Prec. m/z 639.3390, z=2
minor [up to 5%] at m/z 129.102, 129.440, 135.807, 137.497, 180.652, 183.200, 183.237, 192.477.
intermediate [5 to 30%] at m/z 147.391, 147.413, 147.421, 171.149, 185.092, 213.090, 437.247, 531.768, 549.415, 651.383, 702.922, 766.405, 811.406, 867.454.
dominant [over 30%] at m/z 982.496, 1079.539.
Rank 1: VVPDTDTLYVR (0.99)
Elemental formula: C57H92N14O19 | Monoisotopic mass: 1276.6663 Da | Precursor mass error: -2.2 ppm | Share of listed intensity explained: 67% | Cleavages seen: 6 of 10 | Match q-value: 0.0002 | Measured neutral mass: 1276.663 Da | Residues whose order the peaks leave open: T7-L8, Y9-R11
Peak labels:
mz,ion
171.149,a(2)
437.247,y(3)
531.768,y(9)-NH3^2+
651.383,y(5)
766.405,y(6)
867.454,y(7)
982.496,y(8)
1079.539,y(9)

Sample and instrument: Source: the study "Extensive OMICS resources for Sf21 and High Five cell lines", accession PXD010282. Species in the dataset: Spodoptera frugiperda and Trichoplusia ni. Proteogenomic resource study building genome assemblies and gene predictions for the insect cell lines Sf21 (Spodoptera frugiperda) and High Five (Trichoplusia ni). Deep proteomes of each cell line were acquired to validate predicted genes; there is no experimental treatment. Sample details: strain: High Five; material: cells; extract: tryptic peptides, high pH reversed-phase prefractionated; method: MaxQuant Andromeda peak list, HCD FTMS. Cleaved with trypsin. Where isotope peaks gave a fragment's charge, it was converted to its singly charged m/z.